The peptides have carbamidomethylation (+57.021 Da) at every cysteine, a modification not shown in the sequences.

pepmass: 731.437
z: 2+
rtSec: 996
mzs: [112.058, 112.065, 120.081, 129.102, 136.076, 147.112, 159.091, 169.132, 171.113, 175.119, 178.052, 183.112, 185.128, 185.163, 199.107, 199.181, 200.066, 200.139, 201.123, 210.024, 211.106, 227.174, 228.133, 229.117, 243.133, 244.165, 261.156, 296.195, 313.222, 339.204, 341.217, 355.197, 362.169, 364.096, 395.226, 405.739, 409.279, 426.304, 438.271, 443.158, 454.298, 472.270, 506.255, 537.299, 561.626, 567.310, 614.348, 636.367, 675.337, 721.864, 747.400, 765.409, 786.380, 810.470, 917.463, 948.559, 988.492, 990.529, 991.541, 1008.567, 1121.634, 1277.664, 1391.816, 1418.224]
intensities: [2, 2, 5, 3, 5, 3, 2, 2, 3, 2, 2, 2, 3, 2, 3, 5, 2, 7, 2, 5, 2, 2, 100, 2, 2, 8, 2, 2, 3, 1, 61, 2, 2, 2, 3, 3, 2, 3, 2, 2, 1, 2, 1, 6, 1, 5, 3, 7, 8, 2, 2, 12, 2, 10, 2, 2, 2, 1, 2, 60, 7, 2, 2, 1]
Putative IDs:
#1 LNIIPTPVAAVEPK: 99%
PTMs: none
Chemical formula: C68H116N16O19
Monoisotopic mass: 1460.8603 Da
Explained intensity: 75%
Protein match: Poly [ADP-ribose] polymerase (DDB_G0289141, Q54HY5)
Location: 698-711
Protein's organism: Dictyostelium discoideum
Measured neutral mass: 1460.859 Da
Residues whose order the peaks leave open: L1-N2, P5-T6, P7-V8, V11-E12
Labelled peaks:
m/z 129.102: y1-H2O
m/z 147.112: y1
m/z 171.113: VA internal
m/z 199.107: PT internal
m/z 199.181: II-CO internal
m/z 200.139: a2
m/z 201.123: VE-CO internal
m/z 211.106: b2-NH3
m/z 227.174: II internal
m/z 228.133: b2
m/z 229.117: VE internal
m/z 244.165: y2
m/z 313.222: a3
m/z 339.204: PVAA internal
m/z 341.217: b3
m/z 355.197: y3-H2O
m/z 395.226: PTPV internal
m/z 405.739: y8^2
m/z 426.304: a4
m/z 438.271: NIIP internal
m/z 454.298: b4
m/z 472.270: y4
m/z 537.299: PTPVAA internal
m/z 567.310: PVAAVE internal
m/z 614.348: y6
m/z 810.470: y8
m/z 991.541: y10-NH3
m/z 1008.567: y10

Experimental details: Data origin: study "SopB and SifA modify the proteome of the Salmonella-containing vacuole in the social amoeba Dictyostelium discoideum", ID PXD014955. Species listed for the study: Dictyostelium discoideum and Salmonella enterica subsp. enterica serovar Typhimurium str. 14028S. The study asks how the Salmonella Typhimurium effectors SopB and SifA remodel the Salmonella-containing vacuole in the amoeba Dictyostelium discoideum. Fractions enriched in the vacuoles were isolated from amoebae infected with wild-type, sopB or sifA bacteria and analysed by gel-fractionated shotgun proteomics. Sample conditions: fraction: gel slice 1. Protease for the digest: trypsin. Which instrument and fragmentation? Q Exactive and HCD.